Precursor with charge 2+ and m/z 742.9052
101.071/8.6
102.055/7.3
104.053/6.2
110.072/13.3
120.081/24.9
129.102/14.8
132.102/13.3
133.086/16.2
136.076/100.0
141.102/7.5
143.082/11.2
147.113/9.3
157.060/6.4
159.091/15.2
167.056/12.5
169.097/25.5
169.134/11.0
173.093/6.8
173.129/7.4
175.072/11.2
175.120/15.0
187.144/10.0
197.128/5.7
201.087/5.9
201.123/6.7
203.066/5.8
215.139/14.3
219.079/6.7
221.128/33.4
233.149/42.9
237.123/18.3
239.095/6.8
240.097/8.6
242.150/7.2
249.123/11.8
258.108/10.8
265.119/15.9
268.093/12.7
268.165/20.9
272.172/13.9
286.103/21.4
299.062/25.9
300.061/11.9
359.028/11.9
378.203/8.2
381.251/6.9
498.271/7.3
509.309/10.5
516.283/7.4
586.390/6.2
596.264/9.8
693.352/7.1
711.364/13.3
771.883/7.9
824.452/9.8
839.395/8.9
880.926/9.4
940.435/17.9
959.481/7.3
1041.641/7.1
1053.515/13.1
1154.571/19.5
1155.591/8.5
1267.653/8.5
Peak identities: 147.11 = y1 +K; 586.39 = y6; 201.09 = b2 +AE; 258.11 = b3 +G; 129.10 = y1-H2O; 240.10 = b3-H2O; 173.09 = a2; 102.06 = E immonium; 159.09 = W immonium
Sequence: AEGWGDGLLGVIGLK
ID confidence: good
Alternatives: none close
Modifications: none; Mass error: -5.1 ppm; Source protein: Ectopic P granules protein 5 homolog (Epg5, Q9VE34); Species: Drosophila melanogaster; Measured neutral mass: 1483.796 Da; Order not fixed by the main ion series: A1-E2, W4-L9, G10-L14

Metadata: This sample is of Drosophila melanogaster origin. The proteins had been digested by trypsin. Spectra were recorded on Q Exactive using HCD fragmentation.